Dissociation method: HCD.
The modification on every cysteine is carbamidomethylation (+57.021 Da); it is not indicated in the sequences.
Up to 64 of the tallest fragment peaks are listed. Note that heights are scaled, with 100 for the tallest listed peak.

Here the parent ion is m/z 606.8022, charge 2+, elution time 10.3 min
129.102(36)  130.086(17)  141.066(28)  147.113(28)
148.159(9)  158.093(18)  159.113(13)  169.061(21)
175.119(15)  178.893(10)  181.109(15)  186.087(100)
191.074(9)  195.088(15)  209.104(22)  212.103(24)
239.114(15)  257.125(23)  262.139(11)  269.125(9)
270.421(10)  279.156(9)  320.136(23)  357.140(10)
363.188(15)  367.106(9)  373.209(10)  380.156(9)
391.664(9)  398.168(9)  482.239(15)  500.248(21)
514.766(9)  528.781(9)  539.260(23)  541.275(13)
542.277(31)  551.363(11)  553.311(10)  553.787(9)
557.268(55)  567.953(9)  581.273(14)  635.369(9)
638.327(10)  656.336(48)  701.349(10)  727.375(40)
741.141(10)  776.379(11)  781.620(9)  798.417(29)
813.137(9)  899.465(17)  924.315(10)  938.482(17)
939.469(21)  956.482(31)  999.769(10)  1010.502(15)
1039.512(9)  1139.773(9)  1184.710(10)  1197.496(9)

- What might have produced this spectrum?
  {"ANAGTAAVGHTDK": "99%"}

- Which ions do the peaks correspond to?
  147.113 → y1
262.139 → y2
363.188 → y3
500.248 → y4
727.375 → y7
798.417 → y8
899.465 → y9
956.482 → y10
186.087 → b2
257.125 → b3
557.268 → b7
656.336 → b8
129.102 → y1-H2O
130.086 → y1-NH3
482.239 → y4-H2O
169.061 → b2-NH3
239.114 → b3-H2O
398.168 → b5-NH3
539.260 → b7-H2O
638.327 → b8-H2O
158.093 → a2
195.088 → int GH

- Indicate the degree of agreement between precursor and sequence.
  That is an error of +0.3 ppm, since the calculated m/z is 606.8020.

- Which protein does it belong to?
  Pyridoxal-dependent decarboxylase domain-containing protein 1 (PDXDC1, Q6P996), residues 240 to 252 (other genes whose proteins hold it: 1).

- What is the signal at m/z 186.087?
  m/z 186.087 represents b2, namely the first 2 residues (AN), charge 1+.

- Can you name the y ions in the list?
  y1, y2, y3, y4, y7, y8, y9 and y10.